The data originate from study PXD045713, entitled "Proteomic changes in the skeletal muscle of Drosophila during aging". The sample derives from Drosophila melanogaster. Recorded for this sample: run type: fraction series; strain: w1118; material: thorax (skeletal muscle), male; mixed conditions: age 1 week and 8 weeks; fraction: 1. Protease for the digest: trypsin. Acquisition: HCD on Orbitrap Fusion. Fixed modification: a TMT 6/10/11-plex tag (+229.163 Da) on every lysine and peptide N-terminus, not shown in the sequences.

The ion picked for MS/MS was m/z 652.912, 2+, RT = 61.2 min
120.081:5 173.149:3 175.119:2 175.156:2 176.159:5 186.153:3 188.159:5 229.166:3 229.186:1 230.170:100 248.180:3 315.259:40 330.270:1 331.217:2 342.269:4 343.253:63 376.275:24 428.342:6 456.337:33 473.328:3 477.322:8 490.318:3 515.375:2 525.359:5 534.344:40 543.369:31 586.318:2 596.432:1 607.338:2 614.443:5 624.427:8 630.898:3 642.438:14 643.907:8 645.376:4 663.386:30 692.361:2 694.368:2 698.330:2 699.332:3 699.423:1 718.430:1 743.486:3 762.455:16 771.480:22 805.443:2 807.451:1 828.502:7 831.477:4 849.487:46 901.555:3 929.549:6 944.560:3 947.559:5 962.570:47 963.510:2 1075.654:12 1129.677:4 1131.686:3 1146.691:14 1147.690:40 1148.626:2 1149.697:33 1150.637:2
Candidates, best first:
1. IISVEGTK (confidence 0.99)
Molecular formula: C53[13C]8H107N11[15N]2O17
Theoretical neutral mass: 1303.8117 Da
Backbone bonds with an ion: 7 of 7
Neutral mass: 1303.809 Da
Order taken from the database: none
Fragment assignments:
120.081 5 ?
173.149 3 ?
175.119 2 ?
175.156 2 ?
176.159 5 ?
186.153 3 ?
188.159 5 ?
229.166 3 ?
229.186 1 ?
230.170 100 cleaved tag
248.180 3 ?
315.259 40 a1
330.270 1 ?
331.217 2 ?
342.269 4 ?
343.253 63 b1
376.275 24 y1
428.342 6 a2
456.337 33 b2
473.328 3 ?
477.322 8 y2
490.318 3 ?
515.375 2 a3
525.359 5 b3-18
534.344 40 y3
543.369 31 b3
586.318 2 ?
596.432 1 ?
607.338 2 ?
614.443 5 a4
624.427 8 b4-18
630.898 3 ?
642.438 14 b4
643.907 8 prec-18(2+)
645.376 4 y4-18
663.386 30 y4
692.361 2 ?
694.368 2 ?
698.330 2 ?
699.332 3 ?
699.423 1 ?
718.430 1 ?
743.486 3 a5
762.455 16 y5
771.480 22 b5
805.443 2 ?
807.451 1 ?
828.502 7 b6
831.477 4 y6-18
849.487 46 y6
901.555 3 a7
929.549 6 b7
944.560 3 y7-18
947.559 5 ?
962.570 47 y7
963.510 2 ?
1075.654 12 ?
1129.677 4 ?
1131.686 3 ?
1146.691 14 ?
1147.690 40 ?
1148.626 2 ?
1149.697 33 ?
1150.637 2 ?